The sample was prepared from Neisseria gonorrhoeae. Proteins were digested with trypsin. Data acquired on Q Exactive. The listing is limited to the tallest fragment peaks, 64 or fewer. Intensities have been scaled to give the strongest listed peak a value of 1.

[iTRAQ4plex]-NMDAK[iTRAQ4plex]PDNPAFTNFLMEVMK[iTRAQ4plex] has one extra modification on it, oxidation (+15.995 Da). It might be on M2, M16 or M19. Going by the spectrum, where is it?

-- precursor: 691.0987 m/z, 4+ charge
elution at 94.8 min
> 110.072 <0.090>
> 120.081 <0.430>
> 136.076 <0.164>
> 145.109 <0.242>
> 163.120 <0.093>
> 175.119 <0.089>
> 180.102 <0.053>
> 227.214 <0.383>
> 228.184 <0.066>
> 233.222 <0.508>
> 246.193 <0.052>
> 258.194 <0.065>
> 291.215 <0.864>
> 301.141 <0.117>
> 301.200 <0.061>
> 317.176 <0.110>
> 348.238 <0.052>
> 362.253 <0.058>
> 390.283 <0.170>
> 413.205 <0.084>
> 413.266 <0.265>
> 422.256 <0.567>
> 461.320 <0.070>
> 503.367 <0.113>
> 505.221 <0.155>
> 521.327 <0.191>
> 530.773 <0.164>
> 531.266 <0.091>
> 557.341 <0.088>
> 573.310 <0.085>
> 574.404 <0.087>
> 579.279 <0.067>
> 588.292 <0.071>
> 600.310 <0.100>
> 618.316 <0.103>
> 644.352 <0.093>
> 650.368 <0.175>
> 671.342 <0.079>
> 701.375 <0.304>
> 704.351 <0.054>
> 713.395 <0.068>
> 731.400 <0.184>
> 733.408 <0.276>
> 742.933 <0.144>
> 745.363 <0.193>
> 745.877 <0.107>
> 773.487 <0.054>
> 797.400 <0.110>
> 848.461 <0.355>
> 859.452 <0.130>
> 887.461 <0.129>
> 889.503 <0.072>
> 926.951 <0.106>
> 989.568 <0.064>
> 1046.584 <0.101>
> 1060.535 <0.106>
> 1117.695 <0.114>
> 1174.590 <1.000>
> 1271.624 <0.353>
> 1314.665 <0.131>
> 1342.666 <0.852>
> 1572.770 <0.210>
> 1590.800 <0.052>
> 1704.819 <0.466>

Localized to M16: [iTRAQ4plex]-NMDAK[iTRAQ4plex]PDNPAFTNFLM[Oxidation]EVMK[iTRAQ4plex]. Supporting ion data: y2+ at 422.256, y3+ at 521.327 and y4+ at 650.368. Fit: M16, not M19. The observation of b8+ at 1174.590, b10+ at 1342.666 and b13+ at 1704.819 is consistent with M16 and inconsistent with M2.

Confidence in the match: secure, 99%
Ion assignments: y1+ = 291.215, y2+ = 422.256, y3+ = 521.327, y4+ = 650.368, y5+ = 797.400, y11++ = 745.877, b3+ = 505.221, b5+ = 848.461, b7+ = 1060.535, b7++ = 530.773, b8+ = 1174.590, b9+ = 1271.624, b10+ = 1342.666, b11++ = 745.363, b12+ = 1590.800, b13+ = 1704.819, y4-NH3++ = 317.176, y5-CH4SO+ = 733.408, b8-NH3++ = 579.279, b12-H2O+ = 1572.770, a10+ = 1314.665, imm. F = 120.081, cleaved tag = 145.109
Probably co-isolated: [iTRAQ4plex]-LWEAGWPTVDEAALVK[iTRAQ4plex] (3+), giving y2+ = 390.283, y3+ = 503.367, y4+ = 574.404, b4+ = 644.352, b5+ = 701.375